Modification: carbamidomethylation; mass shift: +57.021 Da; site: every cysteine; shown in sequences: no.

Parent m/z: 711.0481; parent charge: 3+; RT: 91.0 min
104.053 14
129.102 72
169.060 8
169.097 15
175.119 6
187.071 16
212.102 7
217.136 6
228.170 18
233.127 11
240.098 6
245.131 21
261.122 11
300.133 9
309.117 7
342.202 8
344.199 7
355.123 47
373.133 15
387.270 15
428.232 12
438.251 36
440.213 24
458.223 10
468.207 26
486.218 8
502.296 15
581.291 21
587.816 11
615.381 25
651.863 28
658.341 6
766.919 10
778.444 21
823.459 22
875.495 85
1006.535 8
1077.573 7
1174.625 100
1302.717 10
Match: EGADILMVKPAMPYLDVIR
Certainty: near certain, 99%
Alternative assignments: nothing close
PTMs: none
Elemental formula: C96H159N23O27S2
Calculated mass: 2130.1217 Da
Explained intensity: 85%
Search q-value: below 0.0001
Precursor neutral mass: 2130.122 Da
Order taken from the database: E1-G2, A3-D4, M7-V8, V17-I18
Peaks accounted for: y1 = 175.119, y3 = 387.270, y4 = 502.296, y5 = 615.381, y6 = 778.444, y7 = 875.495, y7 2+ = 438.251, y8 = 1006.535, y9 = 1077.573, y10 = 1174.625, y10 2+ = 587.816, y11 = 1302.717, y11 2+ = 651.863, y13 2+ = 766.919, y14 2+ = 823.459, b2 = 187.071, b4 = 373.133, b5 = 486.218, b2-H2O = 169.060, b3-H2O = 240.098, b4-H2O = 355.123, b5-H2O = 468.207, b6-H2O = 581.291, a5 = 458.223, int(PA) = 169.097, int(LM-CO) = 217.136, int(VK) = 228.170, int(PY-CO) = 233.127, int(LM) = 245.131, int(PY) = 261.122, int(DIL) = 342.202, int(LMV) = 344.199, int(KPAM) = 428.232, imm(M) = 104.053

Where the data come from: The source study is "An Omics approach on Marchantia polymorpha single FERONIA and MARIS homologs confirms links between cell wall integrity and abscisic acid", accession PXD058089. The sample under study is from Marchantia polymorpha. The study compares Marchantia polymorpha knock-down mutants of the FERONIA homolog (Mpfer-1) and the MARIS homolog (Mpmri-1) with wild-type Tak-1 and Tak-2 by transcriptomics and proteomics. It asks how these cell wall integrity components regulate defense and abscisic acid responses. Sample conditions: run type: fraction series; material: thallus with rhizoids; pooled conditions: Tak-1, Tak-2, Mpfer-1, Mpmri-1; extract: strong cation exchange fractionation; fraction: SCX fraction 8. Digestion protease: trypsin. Mass spectrometer: Q Exactive Plus. Fragmentation method: HCD.